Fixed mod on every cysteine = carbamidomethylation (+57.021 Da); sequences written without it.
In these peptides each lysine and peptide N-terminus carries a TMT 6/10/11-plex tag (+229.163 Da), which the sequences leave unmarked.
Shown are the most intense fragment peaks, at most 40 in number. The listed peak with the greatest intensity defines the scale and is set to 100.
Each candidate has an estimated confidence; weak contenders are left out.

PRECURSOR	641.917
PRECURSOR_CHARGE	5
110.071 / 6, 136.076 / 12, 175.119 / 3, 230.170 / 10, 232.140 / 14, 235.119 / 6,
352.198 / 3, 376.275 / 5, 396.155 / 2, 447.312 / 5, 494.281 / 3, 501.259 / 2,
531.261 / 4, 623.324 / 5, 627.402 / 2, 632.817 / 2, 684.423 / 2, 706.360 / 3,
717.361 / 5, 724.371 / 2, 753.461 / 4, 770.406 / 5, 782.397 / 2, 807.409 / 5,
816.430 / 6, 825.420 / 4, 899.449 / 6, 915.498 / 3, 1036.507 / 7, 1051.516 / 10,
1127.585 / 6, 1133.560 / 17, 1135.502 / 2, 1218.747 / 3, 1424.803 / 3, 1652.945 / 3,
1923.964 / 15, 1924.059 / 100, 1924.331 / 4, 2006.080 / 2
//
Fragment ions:
mz,ion
376.275,y1
447.312,y2
770.406,y4
899.449,y5
1036.507,y6
1133.560,y7
494.281,b2
623.324,b3
724.371,b4
825.420,b5
1424.803,b8
706.360,b4-H2O
807.409,b5-H2O
110.071,immonium H
136.076,immonium Y
230.170,whole tag
Rank 1: TYETTLEKCCAAADPHECYAK (confident)
PTMs: only the fixed ones
Molecular formula: C129[13C]12H220N31[15N]3O44S3
Monoisotopic mass: 3204.5498 Da
Intensity explained: 32%
Bond coverage: 11 of 20
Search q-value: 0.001
Source protein: Albumin (ALB, P02768)
Protein positions: 376-396
Observed mass: 3204.549 Da
Order not fixed by the main ion series: T1-Y2, L6-K8, C9-D14, C18-Y19

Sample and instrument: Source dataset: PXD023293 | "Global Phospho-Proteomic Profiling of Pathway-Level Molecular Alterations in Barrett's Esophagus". Taxonomy: Homo sapiens. The protease used was trypsin. Analysis was carried out on Q Exactive HF-X. Fragment m/z values are singly charged equivalents where a charge could be assigned, and as recorded otherwise.